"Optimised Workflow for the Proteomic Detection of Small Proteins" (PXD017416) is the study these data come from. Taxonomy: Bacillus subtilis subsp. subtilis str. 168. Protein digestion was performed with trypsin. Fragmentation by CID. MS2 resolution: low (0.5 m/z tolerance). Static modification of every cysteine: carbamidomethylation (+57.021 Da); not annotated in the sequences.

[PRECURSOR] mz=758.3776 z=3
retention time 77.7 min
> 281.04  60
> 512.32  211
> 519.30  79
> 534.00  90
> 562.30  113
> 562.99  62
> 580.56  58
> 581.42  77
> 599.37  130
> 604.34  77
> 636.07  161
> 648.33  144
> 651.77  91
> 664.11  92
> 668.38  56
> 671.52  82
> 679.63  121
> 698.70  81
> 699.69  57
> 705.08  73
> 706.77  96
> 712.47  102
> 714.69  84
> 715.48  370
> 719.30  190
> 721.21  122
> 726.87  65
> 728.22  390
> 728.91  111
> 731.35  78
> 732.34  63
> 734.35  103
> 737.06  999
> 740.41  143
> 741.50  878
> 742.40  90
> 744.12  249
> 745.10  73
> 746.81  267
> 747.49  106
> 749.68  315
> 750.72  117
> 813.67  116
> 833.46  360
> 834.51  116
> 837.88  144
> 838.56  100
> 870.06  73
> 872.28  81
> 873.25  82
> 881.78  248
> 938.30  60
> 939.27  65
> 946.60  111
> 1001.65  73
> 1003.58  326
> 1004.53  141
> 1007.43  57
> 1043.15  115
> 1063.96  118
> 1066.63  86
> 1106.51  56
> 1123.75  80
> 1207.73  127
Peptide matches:
- [+43.0058]-KQLVSPAGNQGFGLNAEEENK, probability 50%
- K[+43.0058]QLVSPAGNQGFGLNAEEENK, probability 30%
- anything else, probability 20%
The doubt is over which residue is modified.
Measured neutral mass: 2272.111 Da
Marked peaks for the leading candidate: 519.30 is y4, 648.33 is y5, 719.30 is y6, 833.46 is y7, 946.60 is y8, 1003.58 is y9, 1207.73 is y11, 604.34 is y11++, 837.88 is y16++, 881.78 is y17++, 512.32 is b4, 599.37 is b5, 1066.63 is b10, 534.00 is b10++, 1123.75 is b11, 562.30 is b11++, 636.07 is b12++, 721.21 is b14++, 813.67 is b16++, 1063.96 is b20++, 581.42 is b5-H2O, 1106.51 is b11-NH3, 834.51 is y7 M+1, 1004.53 is y9 M+1